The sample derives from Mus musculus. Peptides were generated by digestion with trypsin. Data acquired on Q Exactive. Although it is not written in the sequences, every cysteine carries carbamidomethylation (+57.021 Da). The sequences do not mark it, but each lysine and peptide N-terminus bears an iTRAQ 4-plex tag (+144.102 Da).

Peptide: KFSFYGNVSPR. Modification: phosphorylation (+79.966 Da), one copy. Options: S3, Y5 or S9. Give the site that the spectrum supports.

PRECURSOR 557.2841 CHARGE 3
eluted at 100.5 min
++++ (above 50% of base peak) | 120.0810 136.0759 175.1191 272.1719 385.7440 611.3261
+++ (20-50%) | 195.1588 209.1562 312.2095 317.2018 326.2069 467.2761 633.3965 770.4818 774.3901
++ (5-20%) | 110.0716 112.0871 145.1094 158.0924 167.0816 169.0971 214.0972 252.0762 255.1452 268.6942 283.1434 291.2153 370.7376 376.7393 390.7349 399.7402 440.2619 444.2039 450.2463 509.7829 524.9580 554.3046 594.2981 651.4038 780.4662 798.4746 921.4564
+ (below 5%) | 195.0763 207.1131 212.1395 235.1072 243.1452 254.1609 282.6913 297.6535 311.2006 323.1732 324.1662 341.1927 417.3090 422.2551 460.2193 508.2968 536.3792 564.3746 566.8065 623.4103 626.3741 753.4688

The ions b6^2 at 509.7829 and b7^2 at 566.8065 fit S9 and not Y5. There is a fit between b3^2 at 326.2069, b4^2 at 399.7402 and b6^2 at 509.7829 and S9, and none between b3^2 at 326.2069, b4^2 at 399.7402 and b6^2 at 509.7829 and S3. S9 bears the modification, and the peptide is KFSFYGNVS(ph)PR.

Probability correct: 99%
Interpreted peaks: imm(Y) = 136.0759, y2 = 272.1719, y6-H3PO4 = 611.3261, imm(F) = 120.0810, y1 = 175.1191, b3^2 = 326.2069, y7-H3PO4 = 774.3901, b3-H2O^2 = 317.2018, b1^2 = 209.1562, a4 = 770.4818, b3-H2O = 633.3965, tag ion = 145.1094, b4-H2O^2 = 390.7349, b4^2 = 399.7402, y4-H3PO4 = 440.2619, imm(R-NH3) = 112.0871, y2-NH3 = 255.1452, y5-H3PO4 = 554.3046, y1-NH3 = 158.0924, b6^2 = 509.7829, b4-H2O = 780.4662, b4 = 798.4746, y8-H3PO4 = 921.4564, b3 = 651.4038, a2 = 536.3792, y3-H3PO4 = 341.1927, b2^2 = 282.6913, int(FS-CO) = 207.1131, b7^2 = 566.8065, b1 = 417.3090, y2-H2O = 254.1609, b2 = 564.3746, int(FS) = 235.1072, a3 = 623.4103